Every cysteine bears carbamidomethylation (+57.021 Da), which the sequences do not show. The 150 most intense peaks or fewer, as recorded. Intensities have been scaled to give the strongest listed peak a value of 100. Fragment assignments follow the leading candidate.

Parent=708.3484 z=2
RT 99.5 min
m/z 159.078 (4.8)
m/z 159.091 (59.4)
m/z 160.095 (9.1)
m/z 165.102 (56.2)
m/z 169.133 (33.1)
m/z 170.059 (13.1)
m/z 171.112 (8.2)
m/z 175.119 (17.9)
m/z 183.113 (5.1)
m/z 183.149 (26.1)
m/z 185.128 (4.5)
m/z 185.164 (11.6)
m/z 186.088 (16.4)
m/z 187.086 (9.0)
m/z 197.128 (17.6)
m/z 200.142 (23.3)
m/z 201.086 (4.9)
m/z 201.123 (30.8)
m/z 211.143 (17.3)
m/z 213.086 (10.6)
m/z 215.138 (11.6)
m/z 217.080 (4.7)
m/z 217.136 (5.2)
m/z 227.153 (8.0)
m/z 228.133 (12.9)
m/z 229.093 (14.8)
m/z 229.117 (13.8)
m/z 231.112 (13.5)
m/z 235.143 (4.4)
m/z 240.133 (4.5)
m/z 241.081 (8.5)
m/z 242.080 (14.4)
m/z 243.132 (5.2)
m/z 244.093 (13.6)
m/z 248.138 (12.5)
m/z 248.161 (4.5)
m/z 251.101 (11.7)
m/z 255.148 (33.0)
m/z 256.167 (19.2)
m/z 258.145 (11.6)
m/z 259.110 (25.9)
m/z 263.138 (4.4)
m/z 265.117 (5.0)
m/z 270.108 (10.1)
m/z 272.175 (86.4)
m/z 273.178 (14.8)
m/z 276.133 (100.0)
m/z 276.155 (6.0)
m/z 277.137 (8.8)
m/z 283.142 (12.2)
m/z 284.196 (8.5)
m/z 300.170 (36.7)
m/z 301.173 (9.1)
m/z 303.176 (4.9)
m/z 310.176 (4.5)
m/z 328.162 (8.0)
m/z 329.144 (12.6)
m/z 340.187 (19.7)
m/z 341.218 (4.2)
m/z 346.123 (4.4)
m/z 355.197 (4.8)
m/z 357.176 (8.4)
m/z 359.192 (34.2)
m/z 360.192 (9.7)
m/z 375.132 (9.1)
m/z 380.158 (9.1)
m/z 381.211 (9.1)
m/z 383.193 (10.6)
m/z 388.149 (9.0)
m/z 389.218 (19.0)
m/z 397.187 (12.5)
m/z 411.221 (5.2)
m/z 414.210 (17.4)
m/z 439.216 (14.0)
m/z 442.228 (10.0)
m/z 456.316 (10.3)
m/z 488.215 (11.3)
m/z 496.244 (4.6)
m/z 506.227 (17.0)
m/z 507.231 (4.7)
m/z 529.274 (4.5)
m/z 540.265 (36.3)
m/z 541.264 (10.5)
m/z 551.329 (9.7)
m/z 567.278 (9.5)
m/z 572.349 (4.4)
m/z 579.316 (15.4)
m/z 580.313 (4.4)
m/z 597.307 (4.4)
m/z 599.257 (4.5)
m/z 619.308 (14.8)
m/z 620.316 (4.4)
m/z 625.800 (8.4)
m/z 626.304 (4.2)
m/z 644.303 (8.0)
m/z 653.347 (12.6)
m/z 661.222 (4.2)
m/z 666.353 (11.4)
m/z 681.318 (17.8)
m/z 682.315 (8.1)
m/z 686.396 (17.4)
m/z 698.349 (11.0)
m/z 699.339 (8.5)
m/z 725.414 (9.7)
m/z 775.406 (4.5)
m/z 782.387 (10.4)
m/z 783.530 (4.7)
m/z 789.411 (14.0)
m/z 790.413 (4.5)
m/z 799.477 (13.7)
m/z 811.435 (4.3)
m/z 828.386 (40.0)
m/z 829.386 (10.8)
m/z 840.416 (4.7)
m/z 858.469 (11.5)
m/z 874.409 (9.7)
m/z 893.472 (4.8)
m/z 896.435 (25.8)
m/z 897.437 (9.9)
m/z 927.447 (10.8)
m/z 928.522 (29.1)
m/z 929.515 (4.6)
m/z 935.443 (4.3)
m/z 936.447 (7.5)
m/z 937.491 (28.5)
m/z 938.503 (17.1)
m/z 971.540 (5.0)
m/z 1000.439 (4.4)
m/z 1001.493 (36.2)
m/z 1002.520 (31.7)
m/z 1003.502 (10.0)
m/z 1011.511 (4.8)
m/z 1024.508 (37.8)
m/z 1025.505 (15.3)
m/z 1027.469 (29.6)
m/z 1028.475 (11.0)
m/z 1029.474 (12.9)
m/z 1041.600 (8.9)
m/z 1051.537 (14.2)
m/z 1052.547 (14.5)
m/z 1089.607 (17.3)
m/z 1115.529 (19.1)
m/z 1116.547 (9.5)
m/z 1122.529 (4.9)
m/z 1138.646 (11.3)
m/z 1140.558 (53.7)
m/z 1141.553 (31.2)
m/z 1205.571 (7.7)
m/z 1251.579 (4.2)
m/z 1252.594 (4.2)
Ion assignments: 276.13 = b2+, 1140.56 = y9+, 540.27 = y4+, 1141.55 = y9+ isotope, 1027.47 = y8+, 259.11 = b2-NH3+, 896.44 = y7+, 389.22 = b3+, 439.22 = y3+, 1029.47 = y8+ 2nd isotope, 653.35 = y5+, 248.14 = a2+, 258.15 = y2-H2O+, 488.22 = internal LMNE, 1028.48 = y8+ isotope, 541.26 = y4+ isotope, 782.39 = y6+, 897.44 = y7+ isotope, 375.13 = internal MNE, 277.14 = b2+ isotope, 699.34 = parent-H2O++, 357.18 = internal NEI, 625.80 = y10-H2O++, 276.16 = y2+, 1122.53 = b9-H2O+, 1251.58 = b10-H2O+, 626.30 = y10-H2O++ isotope
Likeliest peptide: FQLMNEITYEK (almost certain)
Molecular formula: C64H98N14O20S
Intensity explained: 23%
Bond coverage: 8 of 10
Precursor neutral mass: 1414.682 Da

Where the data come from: The proteins underwent trypsin digestion. Fragmentation: HCD; instrument: Q Exactive.